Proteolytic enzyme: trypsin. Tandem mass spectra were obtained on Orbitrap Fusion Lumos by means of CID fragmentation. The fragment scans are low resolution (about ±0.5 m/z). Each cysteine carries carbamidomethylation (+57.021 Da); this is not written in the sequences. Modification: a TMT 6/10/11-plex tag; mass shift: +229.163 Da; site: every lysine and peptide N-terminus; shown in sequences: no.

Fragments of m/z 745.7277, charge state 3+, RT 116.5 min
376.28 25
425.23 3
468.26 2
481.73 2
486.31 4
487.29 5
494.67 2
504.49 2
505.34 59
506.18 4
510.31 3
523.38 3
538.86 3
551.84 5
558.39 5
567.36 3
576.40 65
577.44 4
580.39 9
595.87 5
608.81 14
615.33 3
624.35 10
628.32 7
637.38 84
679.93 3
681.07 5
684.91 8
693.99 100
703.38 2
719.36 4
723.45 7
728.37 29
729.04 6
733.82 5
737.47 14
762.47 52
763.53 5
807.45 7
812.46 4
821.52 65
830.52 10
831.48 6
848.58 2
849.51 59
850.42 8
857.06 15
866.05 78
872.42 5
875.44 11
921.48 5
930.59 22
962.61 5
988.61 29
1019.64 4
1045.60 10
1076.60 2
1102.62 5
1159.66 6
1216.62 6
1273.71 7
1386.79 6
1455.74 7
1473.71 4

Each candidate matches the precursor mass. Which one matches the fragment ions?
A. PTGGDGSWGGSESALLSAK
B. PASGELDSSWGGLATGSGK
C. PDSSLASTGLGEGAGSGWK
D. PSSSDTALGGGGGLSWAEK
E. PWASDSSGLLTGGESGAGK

Choose D, PSSSDTALGGGGGLSWAEK.

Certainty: firm
Fragment annotation: 376.28 y1, 425.23 y5 2+, 487.29 y2-H2O, 505.34 y2, 506.18 y2 isotope, 510.31 y7 2+, 523.38 b9 2+, 538.86 y8 2+, 551.84 b10 2+, 567.36 y9 2+, 576.40 y3, 577.44 y3 isotope, 580.39 b11 2+, 595.87 y10 2+, 608.81 b12 2+, 624.35 y11 2+, 628.32 b13-H2O 2+, 637.38 b13 2+, 681.07 y12 2+, 684.91 b14-H2O 2+, 693.99 b14 2+, 703.38 b5, 728.37 b15-H2O 2+, 737.47 b15 2+, 762.47 y4, 763.53 y4 isotope, 821.52 b16-H2O 2+, 830.52 b16 2+, 849.51 y5, 850.42 y5 isotope, 857.06 b17-H2O 2+, 866.05 b17 2+, 875.44 b7, 921.48 b18-H2O 2+, 930.59 b18 2+, 962.61 y6, 988.61 b8, 1019.64 y7, 1045.60 b9, 1076.60 y8, 1102.62 b10, 1159.66 b11, 1216.62 b12, 1273.71 b13, 1386.79 b14, 1455.74 b15-H2O, 1473.71 b15